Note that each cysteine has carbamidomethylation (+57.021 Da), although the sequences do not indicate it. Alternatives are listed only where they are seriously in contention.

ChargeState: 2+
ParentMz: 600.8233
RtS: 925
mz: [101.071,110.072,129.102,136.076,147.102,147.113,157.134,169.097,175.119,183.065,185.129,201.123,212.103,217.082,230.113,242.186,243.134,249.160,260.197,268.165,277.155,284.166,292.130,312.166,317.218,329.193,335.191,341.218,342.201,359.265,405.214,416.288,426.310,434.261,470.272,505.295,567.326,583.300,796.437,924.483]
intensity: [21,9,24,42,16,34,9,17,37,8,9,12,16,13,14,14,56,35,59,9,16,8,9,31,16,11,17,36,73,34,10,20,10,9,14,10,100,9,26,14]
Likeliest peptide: LYQTQPPPTR
Match probability: 99%
Modified residues: none; Molecular formula: C54H85N15O16; Monoisotopic mass: 1199.6299 Da; Matched intensity: 35%; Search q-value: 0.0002; Neutral mass: 1199.632 Da; Order taken from the database: L1-Y2, T4-Q5, P7-T9
Explained peaks:
y5	567.33
immonium Y	136.08
y1	175.12
a2	249.16
y7	796.44
immonium Q	101.07
b2	277.16
y8	924.48
y4	470.27
b3	405.21
y5(2+)	284.17

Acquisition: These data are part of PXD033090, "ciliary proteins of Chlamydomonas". The origin of the sample is Chlamydomonas reinhardtii. Sample conditions: strain: 21gr (CC-1690, mt+); genotype: wild type; material: cilia. Digestion of the proteins employed trypsin. Acquisition: HCD on Q Exactive HF.